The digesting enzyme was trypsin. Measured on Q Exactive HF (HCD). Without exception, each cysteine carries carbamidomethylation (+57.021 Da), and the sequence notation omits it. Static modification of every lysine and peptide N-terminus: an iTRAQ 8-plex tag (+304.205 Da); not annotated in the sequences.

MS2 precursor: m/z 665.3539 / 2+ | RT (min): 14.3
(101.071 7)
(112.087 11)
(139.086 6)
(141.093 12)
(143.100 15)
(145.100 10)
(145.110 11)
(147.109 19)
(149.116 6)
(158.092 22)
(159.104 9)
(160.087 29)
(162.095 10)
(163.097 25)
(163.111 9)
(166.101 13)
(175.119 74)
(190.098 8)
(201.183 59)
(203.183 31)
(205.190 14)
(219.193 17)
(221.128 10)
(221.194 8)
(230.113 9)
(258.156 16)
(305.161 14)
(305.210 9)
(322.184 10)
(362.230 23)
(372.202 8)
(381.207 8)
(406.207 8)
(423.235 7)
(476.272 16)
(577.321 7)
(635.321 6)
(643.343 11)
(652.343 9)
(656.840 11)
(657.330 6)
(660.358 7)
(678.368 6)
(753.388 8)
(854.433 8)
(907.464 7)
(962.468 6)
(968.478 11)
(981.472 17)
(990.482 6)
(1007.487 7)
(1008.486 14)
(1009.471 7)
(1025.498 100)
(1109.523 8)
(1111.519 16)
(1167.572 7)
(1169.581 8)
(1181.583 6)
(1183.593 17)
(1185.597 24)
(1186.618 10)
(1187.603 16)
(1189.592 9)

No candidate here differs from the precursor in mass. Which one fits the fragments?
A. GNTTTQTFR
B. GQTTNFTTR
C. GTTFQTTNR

Which one? A, GNTTTQTFR. Matched b and y ion counts: 12 for A, 3 for B and 3 for C.

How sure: 99%
Fragment ions:
Q immonium 101.071
R-NH3 immonium 112.087
y1-NH3 158.092
y1 175.119
y2-NH3 305.161
tag ion 305.210
y2 322.184
b1 362.230
y3-NH3 406.207
y3 423.235
b2 476.272
b3 577.321
y5-NH3 635.321
y5 652.343
precursor-NH3++ 656.840
b4-H2O 660.358
b4 678.368
y6 753.388
y7 854.433
b6 907.464
y8 968.478